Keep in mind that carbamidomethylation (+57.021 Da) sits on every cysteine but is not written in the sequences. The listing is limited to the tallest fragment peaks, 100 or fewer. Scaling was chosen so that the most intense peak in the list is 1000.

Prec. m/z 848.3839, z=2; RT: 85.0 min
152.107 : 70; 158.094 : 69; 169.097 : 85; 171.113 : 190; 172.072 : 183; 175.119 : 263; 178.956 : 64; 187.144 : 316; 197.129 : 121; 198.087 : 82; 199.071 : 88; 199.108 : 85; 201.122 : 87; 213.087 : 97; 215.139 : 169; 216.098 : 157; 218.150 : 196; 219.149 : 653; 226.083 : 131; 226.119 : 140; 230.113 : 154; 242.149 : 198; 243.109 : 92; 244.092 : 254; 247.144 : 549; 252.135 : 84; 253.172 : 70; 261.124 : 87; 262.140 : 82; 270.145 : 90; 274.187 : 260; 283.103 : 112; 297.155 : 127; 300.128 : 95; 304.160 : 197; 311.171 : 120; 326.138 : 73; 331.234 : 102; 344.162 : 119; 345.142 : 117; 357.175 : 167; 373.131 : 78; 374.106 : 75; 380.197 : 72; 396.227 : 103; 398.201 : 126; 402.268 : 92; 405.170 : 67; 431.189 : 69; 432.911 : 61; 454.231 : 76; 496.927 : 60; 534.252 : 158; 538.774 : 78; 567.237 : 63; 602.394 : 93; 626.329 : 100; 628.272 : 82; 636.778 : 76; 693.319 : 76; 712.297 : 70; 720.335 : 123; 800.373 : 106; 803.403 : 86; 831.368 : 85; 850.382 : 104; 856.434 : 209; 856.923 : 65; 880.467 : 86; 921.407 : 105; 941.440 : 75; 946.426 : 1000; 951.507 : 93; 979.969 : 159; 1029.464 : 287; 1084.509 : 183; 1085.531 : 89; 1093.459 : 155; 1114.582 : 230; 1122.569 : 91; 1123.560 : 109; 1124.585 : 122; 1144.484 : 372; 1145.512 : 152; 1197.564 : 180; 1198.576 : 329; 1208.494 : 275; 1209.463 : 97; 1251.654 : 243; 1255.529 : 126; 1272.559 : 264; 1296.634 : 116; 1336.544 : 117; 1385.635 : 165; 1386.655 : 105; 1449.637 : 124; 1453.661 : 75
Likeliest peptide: FVLQDM[+15.9949]PEWTEER, probability 99%
Modifications: oxidation on M6 | Molecular formula: C75H110N18O25S | Calculated monoisotopic mass: 1694.7610 Da | Matched intensity: 34% | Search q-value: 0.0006 | Protein's organism: Cupriavidus metallidurans | Measured neutral mass: 1694.753 Da | Order taken from the database: F1-V2, P7-E8, T10-E11
Matched peaks: 175.119 [y1+ +R], 304.160 [y2+ +E], 534.252 [y4+ +TE], 720.335 [y5+ +W], 946.426 [y7+ +PE], 1093.459 [y8+ +M[+15.9949]], 1208.494 [y9+ +D], 1336.544 [y10+ +Q], 1449.637 [y11+ +L], 247.144 [b2+ +FV], 158.094 [y1-NH3+], 831.368 [y6-H2O+], 1029.464 [y8-CH4SO+], 1144.484 [y9-CH4SO+], 1385.635 [y11-CH4SO+], 1145.512 [b9-NH3+], 219.149 [a2+], 357.175 [LQD internal]

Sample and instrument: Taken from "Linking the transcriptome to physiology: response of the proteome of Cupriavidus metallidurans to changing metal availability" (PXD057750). Biological source: Cupriavidus metallidurans CH34. Conditions of this sample: medium: Tris-buffered mineral salt medium with sodium gluconate. Digestion: trypsin. Run on Orbitrap Exploris 480, fragmented with HCD.